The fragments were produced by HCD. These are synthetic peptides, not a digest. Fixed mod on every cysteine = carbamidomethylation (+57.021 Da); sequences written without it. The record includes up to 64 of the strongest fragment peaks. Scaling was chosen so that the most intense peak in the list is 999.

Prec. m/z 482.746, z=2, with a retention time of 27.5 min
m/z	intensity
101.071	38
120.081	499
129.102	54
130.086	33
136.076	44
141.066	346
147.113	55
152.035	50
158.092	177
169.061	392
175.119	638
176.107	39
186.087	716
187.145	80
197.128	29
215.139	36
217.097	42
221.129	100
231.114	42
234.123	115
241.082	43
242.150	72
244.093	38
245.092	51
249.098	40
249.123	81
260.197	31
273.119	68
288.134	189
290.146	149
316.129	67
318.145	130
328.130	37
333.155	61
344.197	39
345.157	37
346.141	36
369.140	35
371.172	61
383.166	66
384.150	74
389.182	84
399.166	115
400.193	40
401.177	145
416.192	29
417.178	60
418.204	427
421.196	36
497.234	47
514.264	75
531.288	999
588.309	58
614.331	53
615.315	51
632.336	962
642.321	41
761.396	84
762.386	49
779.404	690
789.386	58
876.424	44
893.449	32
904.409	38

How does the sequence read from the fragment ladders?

The 2+ precursor at m/z 482.746 corresponds to a neutral mass of 963.477 Da.

For the y series, read from the C-terminus and start from water plus a proton (19.018):
y1 175.119: +156.101 = R
y2 290.146: +115.027 = D
y3 418.204: +128.058 = Q
y4 531.288: +113.084 = L/I
y5 632.336: +101.048 = T
y6 779.404: +147.068 = F
y7 893.449: +114.045 = N
From the final y ion to the full peptide (MH+): 71.04 = A

Reading the b ions from the N-terminus, with a proton (1.007) as the start:
b2 186.087: +185.080 = tentatively A + N, or G + Q, order unknown
b3 333.155: +147.068 = F

Result: ANFTLQDR, 963.477 Da (calculated). Note that the steps do not separate L from I.

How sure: 0.99
Fragment annotation: 101.071 Q immonium; 120.081 F immonium; 158.092 a2; 169.061 b2-NH3; 175.119 y1; 186.087 b2; 187.145 int(TL-CO); 197.128 int(TL-H2O); 215.139 int(TL); 221.129 int(FT-CO); 231.114 int(FT-H2O); 242.150 int(LQ); 244.093 int(QD); 249.123 int(FT); 273.119 y2-NH3; 290.146 y2; 316.129 b3-NH3; 333.155 b3; 400.193 y3-H2O; 401.177 y3-NH3; 416.192 b4-H2O; 417.178 b4-NH3; 418.204 y3; 514.264 y4-NH3; 531.288 y4; 614.331 y5-H2O; 615.315 y5-NH3; 632.336 y5; 761.396 y6-H2O; 779.404 y6; 876.424 y7-NH3; 893.449 y7